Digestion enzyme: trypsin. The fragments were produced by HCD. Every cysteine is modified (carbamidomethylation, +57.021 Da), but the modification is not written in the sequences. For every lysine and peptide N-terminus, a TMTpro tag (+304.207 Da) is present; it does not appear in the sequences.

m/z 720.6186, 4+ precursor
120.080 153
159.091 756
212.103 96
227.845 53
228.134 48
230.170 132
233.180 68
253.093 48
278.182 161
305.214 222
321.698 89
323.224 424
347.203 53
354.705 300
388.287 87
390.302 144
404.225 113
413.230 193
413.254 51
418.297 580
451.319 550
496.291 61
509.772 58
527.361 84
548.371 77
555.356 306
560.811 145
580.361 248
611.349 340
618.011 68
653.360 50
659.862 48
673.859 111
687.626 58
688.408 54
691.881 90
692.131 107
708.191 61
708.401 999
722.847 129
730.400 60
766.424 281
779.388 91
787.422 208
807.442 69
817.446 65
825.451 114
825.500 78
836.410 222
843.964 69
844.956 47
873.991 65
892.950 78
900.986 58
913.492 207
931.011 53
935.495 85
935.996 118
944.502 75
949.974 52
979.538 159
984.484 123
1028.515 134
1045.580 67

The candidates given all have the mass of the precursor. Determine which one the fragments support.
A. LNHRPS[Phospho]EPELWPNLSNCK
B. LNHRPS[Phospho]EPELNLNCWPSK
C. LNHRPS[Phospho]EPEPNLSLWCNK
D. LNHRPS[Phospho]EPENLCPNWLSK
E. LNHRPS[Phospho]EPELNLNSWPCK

E
In terms of matched b and y ions, the counts are 7 for A, 9 for B, 5 for C, 6 for D and 12 for E.

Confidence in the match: 85%
Other possibilities: LHNRPS[Phospho]EPELNLNSWPCK - 15%
Marked peaks for the first candidate:
  159.091 imm. W
  228.134 int LN
  305.214 whole tag
  354.705 y3^2
  390.302 a1
  413.254 b4^2
  418.297 b1
  451.319 y1
  496.291 b6-H3PO4^2
  560.811 b7-H3PO4^2
  611.349 y2
  673.859 b9-H3PO4^2
  708.401 y3
  722.847 b9^2
  730.400 b10-H3PO4^2
  779.388 b10^2
  787.422 b11-H3PO4^2
  825.500 b4
  836.410 b11^2
  843.964 b12-H3PO4^2
  892.950 b12^2
  900.986 b13-H3PO4^2
  944.502 b14-H3PO4^2
  949.974 b13^2
  984.484 b14-H2O^2